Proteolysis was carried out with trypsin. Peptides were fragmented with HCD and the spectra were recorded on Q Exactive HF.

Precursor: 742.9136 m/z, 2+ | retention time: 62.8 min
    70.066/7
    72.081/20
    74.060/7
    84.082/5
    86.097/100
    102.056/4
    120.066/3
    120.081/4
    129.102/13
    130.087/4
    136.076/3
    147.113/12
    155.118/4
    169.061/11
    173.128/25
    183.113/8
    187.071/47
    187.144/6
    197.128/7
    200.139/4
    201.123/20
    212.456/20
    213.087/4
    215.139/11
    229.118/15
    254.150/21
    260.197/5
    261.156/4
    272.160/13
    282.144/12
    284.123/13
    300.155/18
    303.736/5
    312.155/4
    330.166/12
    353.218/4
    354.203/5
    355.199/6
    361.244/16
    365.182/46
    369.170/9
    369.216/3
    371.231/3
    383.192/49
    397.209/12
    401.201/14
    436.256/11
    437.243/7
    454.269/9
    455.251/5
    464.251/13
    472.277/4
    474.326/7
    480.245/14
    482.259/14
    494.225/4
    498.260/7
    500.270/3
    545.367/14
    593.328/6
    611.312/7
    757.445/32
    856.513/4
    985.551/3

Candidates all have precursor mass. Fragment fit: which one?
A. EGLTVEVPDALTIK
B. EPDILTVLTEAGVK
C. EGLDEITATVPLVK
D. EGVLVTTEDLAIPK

The peptide is EGLTVEVPDALTIK (A). Counting the matched b and y ions gives 12 for A, 1 for B, 4 for C and 2 for D.

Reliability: very high
Identified fragments:
mz,ion
86.097,immonium L/I
383.192,b4-18
187.071,b2
757.445,y7
173.128,internal TV-28
201.123,internal TV
72.081,immonium V
300.155,b3
361.244,y3
229.118,internal VE
545.367,y5
401.201,b4
482.259,b5-18
129.102,y1-18
284.123,internal PDA
272.160,a3
330.166,internal TVE
147.113,y1
397.209,internal PDAL
282.144,b3-18
215.139,internal LT
169.061,b2-18
183.113,internal TV-18
197.128,internal VP
74.060,immonium T
70.066,immonium P
474.326,y4
187.144,internal LT-28
260.197,y2
84.082,immonium K-17
856.513,y8
130.087,y1-17
472.277,a5
213.087,internal PD
102.056,a1
312.155,internal VPD
985.551,y9
371.231,internal GLTV
500.270,b5